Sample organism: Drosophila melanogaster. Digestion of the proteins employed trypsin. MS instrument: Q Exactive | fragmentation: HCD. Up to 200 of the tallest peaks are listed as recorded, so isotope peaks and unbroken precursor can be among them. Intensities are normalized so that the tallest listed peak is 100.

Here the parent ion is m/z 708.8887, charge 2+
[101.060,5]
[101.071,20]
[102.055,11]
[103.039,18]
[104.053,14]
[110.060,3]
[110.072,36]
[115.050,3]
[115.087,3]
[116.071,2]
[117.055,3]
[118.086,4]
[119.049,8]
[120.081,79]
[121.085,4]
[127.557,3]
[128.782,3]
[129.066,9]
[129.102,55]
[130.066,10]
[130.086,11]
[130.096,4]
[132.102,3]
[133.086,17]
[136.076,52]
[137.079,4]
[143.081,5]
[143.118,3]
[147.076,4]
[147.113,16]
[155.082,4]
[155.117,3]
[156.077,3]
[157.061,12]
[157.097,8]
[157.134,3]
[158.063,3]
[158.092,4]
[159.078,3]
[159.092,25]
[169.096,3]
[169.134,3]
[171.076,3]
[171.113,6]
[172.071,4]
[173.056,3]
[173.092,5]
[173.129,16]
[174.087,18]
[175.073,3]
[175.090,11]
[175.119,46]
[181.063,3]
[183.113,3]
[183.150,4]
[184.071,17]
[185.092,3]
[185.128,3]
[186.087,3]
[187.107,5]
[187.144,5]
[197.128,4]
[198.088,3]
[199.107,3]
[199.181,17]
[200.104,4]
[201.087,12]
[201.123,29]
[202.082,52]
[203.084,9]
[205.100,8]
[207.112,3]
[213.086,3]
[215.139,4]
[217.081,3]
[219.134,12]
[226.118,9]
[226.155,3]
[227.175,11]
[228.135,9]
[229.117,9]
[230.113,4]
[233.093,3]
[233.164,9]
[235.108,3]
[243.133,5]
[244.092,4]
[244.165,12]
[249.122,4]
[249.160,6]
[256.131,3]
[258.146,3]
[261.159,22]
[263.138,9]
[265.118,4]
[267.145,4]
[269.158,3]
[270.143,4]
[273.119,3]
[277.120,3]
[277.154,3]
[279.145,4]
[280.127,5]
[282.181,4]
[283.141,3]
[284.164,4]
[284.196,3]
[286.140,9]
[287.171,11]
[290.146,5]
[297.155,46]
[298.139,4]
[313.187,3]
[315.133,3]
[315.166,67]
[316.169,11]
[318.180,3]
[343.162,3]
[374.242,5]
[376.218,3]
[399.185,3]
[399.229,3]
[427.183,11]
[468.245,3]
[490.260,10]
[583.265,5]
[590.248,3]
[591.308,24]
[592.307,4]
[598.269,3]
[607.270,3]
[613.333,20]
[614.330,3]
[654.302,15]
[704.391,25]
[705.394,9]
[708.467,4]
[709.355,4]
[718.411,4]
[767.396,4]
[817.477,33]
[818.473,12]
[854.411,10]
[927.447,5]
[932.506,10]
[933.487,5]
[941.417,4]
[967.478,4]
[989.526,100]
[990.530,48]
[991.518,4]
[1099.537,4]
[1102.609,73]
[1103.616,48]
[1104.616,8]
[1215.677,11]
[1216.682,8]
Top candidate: NSILGDILTSIDR
Estimated confidence: 0.99
Mods: none; Formula: C60H105N17O22; Precursor error: +0.6 ppm; Explained intensity: 48%; Cleavages seen: 10 of 12; Stretches of unproven order: N1-S2, S10-I11
Peak identities:
y1	175.119
y2	290.146
y4	490.260
y5	591.308
y6	704.391
y7	817.477
y8	932.506
y9	989.526
y10	1102.609
b2	202.082
b3	315.166
y1-NH3	158.092
y2-NH3	273.119
b2-H2O	184.071
b3-H2O	297.155
b3-NH3	298.139
b5-NH3	468.245
a2	174.087
a3	287.171
internal LG-CO	143.118
internal LG	171.113
internal GD	173.056
internal SI-CO	173.129
internal SI-H2O	183.113
internal LT-CO	187.144
internal LT-H2O	197.128
internal IL-CO	199.181
internal SI	201.123
internal LT	215.139
internal IL	227.175
internal DI	229.117
internal ILG	284.196
internal LGD	286.140
b2 isotope	203.084
b3 isotope	316.169
y5 isotope	592.307
y6 isotope	705.394
y7 isotope	818.473
y9 isotope	990.530
y10 isotope	1103.616
y10 2nd isotope	1104.616